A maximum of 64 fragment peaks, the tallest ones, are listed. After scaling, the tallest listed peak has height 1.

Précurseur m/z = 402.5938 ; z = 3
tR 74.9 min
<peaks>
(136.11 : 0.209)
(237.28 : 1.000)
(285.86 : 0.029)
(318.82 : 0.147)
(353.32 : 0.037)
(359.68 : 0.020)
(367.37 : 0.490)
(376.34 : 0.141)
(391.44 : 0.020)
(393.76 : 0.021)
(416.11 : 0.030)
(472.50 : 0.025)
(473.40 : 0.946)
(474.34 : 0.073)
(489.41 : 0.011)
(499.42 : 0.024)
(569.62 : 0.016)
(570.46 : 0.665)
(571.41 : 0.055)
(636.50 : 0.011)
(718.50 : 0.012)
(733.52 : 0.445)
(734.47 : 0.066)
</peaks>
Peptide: (tmt)-LGVAYPK(tmt) - firm
Mods: a TMT 6/10/11-plex tag on the N-terminus and a TMT 6/10/11-plex tag on K7; Error: +0.9 ppm; Cleavages seen: 4 of 6; Neutral mass: 1204.760 Da; Order taken from the database: L1-V3
Peaks accounted for:
- 136.11: Imm-Y
- 237.28: y2++
- 285.86: b4++
- 318.82: y3++
- 367.37: b5++
- 376.34: y1+
- 416.11: b6++
- 473.40: y2+
- 474.34: y2+ 13C
- 499.42: b3+
- 570.46: b4+
- 571.41: b4+ 13C
- 636.50: y3+
- 733.52: b5+
- 734.47: b5+ 13C

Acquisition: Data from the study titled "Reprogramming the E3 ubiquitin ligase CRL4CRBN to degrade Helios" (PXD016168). The sample was sourced from Homo sapiens. Experimental condition: run type: fraction series; strain: Jurkat; material: cells; health: T-cell acute lymphoblastic leukemia cell line; time: 4 hours; tmt channels: vehicle (DMSO) x3, ALV1 1 µM, ALV2 1 µM; fraction: 17. Protein digestion was performed with trypsin. For these measurements the instrument was Orbitrap Fusion Lumos and fragmentation was done by CID. The fragment scans are low resolution (about ±0.5 m/z).